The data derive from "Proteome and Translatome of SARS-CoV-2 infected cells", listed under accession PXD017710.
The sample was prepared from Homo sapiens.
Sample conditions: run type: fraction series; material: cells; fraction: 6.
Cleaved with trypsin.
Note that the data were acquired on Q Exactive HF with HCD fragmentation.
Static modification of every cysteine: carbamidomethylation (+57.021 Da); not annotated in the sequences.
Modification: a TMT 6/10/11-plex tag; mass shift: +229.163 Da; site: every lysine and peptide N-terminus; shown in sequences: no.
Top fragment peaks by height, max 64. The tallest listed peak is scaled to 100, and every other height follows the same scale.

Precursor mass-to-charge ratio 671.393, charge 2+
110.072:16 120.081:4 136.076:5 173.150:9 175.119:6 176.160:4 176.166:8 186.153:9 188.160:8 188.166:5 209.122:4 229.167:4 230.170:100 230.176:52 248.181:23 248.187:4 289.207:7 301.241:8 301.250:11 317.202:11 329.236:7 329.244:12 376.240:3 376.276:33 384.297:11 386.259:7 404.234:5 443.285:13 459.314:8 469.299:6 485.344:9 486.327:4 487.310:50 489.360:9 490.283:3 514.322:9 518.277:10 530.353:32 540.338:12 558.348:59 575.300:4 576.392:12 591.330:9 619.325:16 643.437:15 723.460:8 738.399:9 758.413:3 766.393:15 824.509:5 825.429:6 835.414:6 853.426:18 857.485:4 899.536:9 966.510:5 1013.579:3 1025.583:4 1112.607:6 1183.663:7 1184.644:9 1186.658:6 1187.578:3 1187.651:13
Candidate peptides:
  SSNTFSIK: very strong, 99%
PTMs: only the fixed ones; Explained intensity: 37%; Bond coverage: 7 of 7; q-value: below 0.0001; Species: Homo sapiens; Neutral mass: 1340.771 Da
Peak assignments:
120.081  imm(F)
230.170  whole tag
289.207  a1
317.202  b1
376.240  a2
376.276  y1
404.234  b2
489.360  y2
490.283  a3
518.277  b3
576.392  y3
591.330  a4
619.325  b4
723.460  y4
738.399  a5
766.393  b5
824.509  y5
825.429  a6
835.414  b6-H2O
853.426  b6
966.510  b7
1025.583  y7